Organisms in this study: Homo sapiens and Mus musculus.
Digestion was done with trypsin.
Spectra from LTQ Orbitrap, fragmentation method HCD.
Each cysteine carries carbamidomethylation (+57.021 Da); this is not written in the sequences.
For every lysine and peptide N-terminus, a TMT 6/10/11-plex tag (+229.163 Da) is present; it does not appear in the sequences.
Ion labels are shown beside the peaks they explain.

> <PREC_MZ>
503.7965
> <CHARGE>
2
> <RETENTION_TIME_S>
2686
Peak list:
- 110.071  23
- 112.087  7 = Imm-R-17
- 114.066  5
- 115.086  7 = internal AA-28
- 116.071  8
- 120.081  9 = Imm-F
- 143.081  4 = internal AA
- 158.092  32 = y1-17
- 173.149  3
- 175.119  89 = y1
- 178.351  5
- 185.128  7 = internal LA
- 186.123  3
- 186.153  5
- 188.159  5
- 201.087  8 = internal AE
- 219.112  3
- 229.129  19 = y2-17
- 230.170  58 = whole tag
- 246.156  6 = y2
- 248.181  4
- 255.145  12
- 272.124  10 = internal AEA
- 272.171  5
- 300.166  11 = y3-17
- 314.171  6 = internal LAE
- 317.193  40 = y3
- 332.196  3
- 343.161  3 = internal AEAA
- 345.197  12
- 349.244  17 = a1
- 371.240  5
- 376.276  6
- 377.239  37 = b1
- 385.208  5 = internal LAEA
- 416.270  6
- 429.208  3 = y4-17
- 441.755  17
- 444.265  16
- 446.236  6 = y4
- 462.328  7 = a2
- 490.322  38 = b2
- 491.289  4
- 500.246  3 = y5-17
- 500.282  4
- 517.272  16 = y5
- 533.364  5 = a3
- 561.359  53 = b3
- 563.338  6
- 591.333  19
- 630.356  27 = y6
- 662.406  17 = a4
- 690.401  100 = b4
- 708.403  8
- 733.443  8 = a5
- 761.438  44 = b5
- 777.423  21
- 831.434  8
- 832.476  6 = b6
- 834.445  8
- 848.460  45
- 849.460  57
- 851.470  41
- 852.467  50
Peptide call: FLAEAAR
How sure: 99%
Mods: only the fixed ones
Elemental formula: C43[13C]4H76N11[15N]O12
Theoretical neutral mass: 1005.5810 Da
Precursor mass error: -2.6 ppm
Explained intensity: 63%
Bond coverage: 6 of 6
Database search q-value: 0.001
Measured neutral mass: 1005.578 Da
Residues whose order the peaks leave open: none